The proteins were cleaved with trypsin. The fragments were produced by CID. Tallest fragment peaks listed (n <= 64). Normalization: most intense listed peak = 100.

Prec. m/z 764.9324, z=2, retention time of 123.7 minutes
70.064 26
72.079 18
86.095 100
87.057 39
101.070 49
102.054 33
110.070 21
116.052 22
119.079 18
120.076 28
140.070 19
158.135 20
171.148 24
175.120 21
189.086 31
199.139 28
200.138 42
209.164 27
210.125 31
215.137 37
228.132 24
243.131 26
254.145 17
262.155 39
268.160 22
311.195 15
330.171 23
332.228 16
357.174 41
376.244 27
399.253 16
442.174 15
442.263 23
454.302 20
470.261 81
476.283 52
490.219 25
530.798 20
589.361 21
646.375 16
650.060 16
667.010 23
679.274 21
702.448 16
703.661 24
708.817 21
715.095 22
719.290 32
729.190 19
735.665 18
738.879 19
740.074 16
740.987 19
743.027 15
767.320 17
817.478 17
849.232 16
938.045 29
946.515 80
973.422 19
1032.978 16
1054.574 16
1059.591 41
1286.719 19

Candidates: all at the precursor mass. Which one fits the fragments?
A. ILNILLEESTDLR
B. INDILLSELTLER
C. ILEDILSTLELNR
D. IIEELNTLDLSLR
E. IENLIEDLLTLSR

The answer is E. Matched b and y fragment ions: 2 for A, 2 for B, 1 for C, 2 for D and 12 for E.

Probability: 99%
Labelled peaks:
y1+ +R	175.12
y2+ +S	262.16
y4+ +TL	476.28
y5+ +L	589.36
y6+ +L	702.45
y7+ +D	817.48
y8+ +E	946.52
y9+ +I	1059.59
y11+ +NL	1286.72
b2+ +IE	243.13
b3+ +N	357.17
b4+ +L	470.26
a2+	215.14
a4+	442.26
immonium L/I	86.10
immonium E	102.05